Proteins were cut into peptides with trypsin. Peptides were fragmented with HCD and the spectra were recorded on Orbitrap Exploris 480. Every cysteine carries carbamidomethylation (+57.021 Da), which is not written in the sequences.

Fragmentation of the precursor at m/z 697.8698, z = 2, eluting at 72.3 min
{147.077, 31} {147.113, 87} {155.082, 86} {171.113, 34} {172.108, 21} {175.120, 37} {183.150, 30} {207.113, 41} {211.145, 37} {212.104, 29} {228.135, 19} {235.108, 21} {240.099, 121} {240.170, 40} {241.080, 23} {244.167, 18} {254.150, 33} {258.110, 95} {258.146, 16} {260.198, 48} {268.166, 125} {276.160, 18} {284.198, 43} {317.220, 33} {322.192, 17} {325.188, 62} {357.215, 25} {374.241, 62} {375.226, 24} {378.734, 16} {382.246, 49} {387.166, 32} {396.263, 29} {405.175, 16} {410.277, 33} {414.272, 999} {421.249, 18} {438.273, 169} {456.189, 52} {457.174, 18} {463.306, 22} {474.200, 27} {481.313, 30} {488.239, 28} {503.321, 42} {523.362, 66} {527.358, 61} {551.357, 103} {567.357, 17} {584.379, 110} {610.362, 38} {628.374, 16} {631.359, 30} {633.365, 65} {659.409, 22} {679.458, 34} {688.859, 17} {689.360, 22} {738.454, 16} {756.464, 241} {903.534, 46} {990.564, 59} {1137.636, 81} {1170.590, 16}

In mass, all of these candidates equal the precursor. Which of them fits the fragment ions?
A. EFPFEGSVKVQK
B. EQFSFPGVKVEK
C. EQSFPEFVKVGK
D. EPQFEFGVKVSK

Answer: B (EQFSFPGVKVEK). Matching b and y ions: 2 for A, 12 for B, 4 for C and 1 for D.

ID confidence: confident, 99%
Fragment ions: 147.11 y1, 276.16 y2, 375.23 y3, 503.32 y4, 659.41 y6, 756.46 y7, 378.73 y7++, 903.53 y8, 990.56 y9, 1137.64 y10, 258.11 b2, 405.18 b3, 258.15 y2-H2O, 357.22 y3-H2O, 584.38 y5-H2O, 738.45 y7-H2O, 240.10 b2-H2O, 241.08 b2-NH3, 387.17 b3-H2O, 474.20 b4-H2O, 689.36 p-NH3++, 254.15 int PGV, 382.25 int PGVK, 481.31 int PGVKV, 610.36 int PGVKVE